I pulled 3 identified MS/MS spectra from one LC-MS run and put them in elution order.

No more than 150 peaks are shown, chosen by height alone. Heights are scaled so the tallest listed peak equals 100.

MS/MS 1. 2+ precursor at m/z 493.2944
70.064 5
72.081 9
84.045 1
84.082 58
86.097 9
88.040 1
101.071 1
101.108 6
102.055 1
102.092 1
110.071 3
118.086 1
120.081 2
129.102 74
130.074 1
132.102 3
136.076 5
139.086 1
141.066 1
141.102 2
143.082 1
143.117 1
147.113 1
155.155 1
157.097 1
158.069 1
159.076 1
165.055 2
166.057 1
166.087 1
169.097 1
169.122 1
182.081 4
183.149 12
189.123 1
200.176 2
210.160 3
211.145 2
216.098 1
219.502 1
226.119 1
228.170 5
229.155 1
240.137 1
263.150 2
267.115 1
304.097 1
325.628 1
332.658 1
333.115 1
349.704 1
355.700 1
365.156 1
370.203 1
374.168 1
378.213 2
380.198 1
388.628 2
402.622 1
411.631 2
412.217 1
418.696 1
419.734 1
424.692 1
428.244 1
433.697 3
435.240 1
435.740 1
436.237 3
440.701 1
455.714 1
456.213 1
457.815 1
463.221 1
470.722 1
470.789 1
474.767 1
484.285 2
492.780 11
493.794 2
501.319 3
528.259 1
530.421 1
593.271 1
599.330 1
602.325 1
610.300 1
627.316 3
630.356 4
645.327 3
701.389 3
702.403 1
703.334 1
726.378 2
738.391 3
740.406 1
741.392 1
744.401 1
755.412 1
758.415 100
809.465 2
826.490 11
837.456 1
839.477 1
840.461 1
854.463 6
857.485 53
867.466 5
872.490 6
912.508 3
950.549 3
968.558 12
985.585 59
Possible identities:
1) KVGAERNVL (prob. 99%)
Peak annotations:
72.08: V immonium
84.05: E-H2O immonium
84.08: K-NH3 immonium
86.10: L/I immonium
101.11: a1
102.06: E immonium
129.10: int(VG-CO)
132.10: y1
157.10: int(VG)
200.18: a2
210.16: b2-H2O
211.15: b2-NH3
228.17: b2
378.21: b7^2
484.29: parent-H2O^2
501.32: y4
630.36: y5
701.39: y6
738.39: b7-NH3
740.41: y7-H2O
741.39: y7-NH3
755.41: b7
758.42: y7
837.46: b8-NH3
839.48: y8-H2O
840.46: y8-NH3
857.49: y8
985.59: parent

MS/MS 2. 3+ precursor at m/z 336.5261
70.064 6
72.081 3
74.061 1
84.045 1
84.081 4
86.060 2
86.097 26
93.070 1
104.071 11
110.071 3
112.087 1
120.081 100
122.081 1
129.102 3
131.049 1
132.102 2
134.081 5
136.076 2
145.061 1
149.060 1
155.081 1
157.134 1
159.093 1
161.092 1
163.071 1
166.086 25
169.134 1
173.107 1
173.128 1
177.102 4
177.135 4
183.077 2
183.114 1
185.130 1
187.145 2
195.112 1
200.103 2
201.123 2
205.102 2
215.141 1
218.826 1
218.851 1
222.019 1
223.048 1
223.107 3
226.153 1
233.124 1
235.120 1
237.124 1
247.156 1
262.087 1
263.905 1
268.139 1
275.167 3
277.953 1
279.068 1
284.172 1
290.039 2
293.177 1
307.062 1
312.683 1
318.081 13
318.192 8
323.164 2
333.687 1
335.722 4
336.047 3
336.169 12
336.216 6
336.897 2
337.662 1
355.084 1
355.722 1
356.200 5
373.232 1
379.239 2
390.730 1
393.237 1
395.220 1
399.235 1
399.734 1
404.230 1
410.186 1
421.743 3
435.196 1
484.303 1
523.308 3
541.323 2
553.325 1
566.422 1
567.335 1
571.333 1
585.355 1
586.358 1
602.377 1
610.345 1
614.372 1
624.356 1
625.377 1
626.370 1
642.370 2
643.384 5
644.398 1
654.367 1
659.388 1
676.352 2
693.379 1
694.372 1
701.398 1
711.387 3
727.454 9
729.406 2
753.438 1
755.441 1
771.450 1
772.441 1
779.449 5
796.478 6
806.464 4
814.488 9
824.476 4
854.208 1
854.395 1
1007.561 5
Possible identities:
1) AQRKTLSGF (prob. 98%)
Peak annotations:
74.06: T immonium
84.05: Q-NH3 immonium
84.08: K-NH3 immonium
86.10: L/I immonium
112.09: R-NH3 immonium
120.08: F immonium
145.06: int(SG)
166.09: y1
173.13: int(LS-CO)
183.08: b2-NH3
183.11: int(LS-H2O)
187.15: int(TL-CO)
200.10: b2
201.12: int(LS)
215.14: int(TL)
223.11: y2
284.17: b5-H2O^2
293.18: b5^2
356.20: b3
393.24: b7^2
421.74: b8^2
484.30: b4
567.34: b5-H2O
824.48: b8-H2O
1007.56: parent

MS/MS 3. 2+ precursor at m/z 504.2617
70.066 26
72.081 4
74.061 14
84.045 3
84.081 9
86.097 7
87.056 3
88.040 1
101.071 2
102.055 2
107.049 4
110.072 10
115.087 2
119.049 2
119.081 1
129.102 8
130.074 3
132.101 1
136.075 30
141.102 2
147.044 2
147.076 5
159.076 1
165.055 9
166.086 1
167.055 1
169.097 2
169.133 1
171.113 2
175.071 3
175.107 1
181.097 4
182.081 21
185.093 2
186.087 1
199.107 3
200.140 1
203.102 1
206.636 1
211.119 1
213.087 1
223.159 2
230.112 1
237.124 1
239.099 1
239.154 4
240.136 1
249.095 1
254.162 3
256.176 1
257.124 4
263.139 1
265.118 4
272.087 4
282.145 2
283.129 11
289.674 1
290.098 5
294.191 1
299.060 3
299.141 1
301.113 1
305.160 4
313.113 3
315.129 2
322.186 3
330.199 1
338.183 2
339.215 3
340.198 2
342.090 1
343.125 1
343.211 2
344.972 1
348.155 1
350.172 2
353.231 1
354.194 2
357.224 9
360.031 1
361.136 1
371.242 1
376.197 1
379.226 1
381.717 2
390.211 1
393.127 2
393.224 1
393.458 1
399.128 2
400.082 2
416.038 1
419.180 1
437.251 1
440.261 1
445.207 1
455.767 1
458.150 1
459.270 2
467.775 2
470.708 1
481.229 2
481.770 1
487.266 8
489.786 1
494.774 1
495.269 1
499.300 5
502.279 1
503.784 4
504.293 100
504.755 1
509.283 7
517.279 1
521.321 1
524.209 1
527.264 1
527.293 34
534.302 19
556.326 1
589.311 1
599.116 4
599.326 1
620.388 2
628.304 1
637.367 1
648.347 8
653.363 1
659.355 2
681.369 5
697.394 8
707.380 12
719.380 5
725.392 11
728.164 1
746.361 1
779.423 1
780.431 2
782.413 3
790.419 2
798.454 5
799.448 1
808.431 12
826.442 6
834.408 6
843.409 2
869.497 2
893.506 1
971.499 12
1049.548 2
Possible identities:
1) RVSPSPTTY (prob. 95%)
Peak annotations:
70.07: P immonium
72.08: V immonium
74.06: T immonium
136.08: Y immonium
182.08: y1
256.18: b2
265.12: y2-H2O
282.15: int(PSP)
283.13: y2
343.21: b3
354.19: b7-H2O^2
440.26: b4
481.23: y4
499.30: a5
509.28: b5-H2O
527.29: b5
707.38: b7-H2O
725.39: b7
808.43: b8-H2O
826.44: b8
Apparently also in the isolation window: SSDANPVRY, charge 2, m/z 504.74; its peaks: b2 175.07, b3 290.10, y2 338.18, b4 361.14, y3 437.25, y4 534.30, y5 648.35, y6 719.38, y7 834.41

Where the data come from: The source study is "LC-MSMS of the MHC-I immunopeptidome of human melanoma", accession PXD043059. Sample: Homo sapiens. Sample conditions: extract: MHC class I immunoprecipitated peptides. The samples were not digested with a protease. Instrument | orbitrap.